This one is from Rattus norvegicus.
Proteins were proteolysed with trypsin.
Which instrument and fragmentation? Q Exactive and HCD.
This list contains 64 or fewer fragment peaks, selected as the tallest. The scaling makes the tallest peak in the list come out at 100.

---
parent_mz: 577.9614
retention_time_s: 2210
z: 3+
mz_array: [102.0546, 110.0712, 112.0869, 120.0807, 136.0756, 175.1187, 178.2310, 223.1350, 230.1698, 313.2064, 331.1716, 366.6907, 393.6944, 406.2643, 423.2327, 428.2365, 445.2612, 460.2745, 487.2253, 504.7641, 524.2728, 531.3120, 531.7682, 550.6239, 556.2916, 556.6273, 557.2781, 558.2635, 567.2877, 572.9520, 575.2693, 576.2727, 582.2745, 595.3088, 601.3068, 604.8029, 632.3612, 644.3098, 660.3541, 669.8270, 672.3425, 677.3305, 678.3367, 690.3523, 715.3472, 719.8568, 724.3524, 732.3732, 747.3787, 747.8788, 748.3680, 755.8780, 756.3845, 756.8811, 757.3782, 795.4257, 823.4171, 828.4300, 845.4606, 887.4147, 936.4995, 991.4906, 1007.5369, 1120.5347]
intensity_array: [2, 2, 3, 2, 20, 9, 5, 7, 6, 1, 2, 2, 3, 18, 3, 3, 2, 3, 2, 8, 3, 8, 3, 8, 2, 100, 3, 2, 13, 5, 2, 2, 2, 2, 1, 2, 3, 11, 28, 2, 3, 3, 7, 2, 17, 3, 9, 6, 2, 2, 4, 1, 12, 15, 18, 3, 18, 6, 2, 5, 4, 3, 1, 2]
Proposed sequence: [TMT6plex]-M[Oxidation]FAEYLASENRR
Chance of being right: 99%
Elemental formula: C72[13C]4H119N20[15N]O23S
Theoretical neutral mass: 1730.8613 Da
Precursor error: +0.6 ppm
Share of listed intensity explained: 70%
Bonds covered: 9 of 11
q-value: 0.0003
Residues the ladder does not order: S8-E9, N10-R11
Assignments: 556.6273: prec-CH4SO+++, 660.3541: b4-CH4SO, 136.0756: Imm-Y, 823.4171: b5-CH4SO, 715.3472: y6-NH3, 644.3098: y5-NH3, 175.1187: y1, 724.3524: b4, 504.7641: y8++, 531.3120: b3-CH4SO, 678.3367: y11++, 223.1350: y3++, 828.4300: y7-NH3, 230.1698: intact tag, 732.3732: y6, 887.4147: b5, 936.4995: b6-CH4SO, 460.2745: b2-CH4SO, 112.0869: Imm-R-NH3, 991.4906: y8-NH3, 423.2327: y7++, 524.2728: b2, 428.2365: y3-NH3, 557.2781: y4-NH3, 120.0807: Imm-F, 366.6907: y6++, 595.3088: b3, 845.4606: y7, 556.2916: y4-H2O, 604.8029: y10++, 445.2612: y3, 102.0546: Imm-E, 1120.5347: y9-NH3, 487.2253: internal SENR, 669.8270: y11-NH3++, 331.1716: y5++, 1007.5369: b7-CH4SO, 313.2064: y2-H2O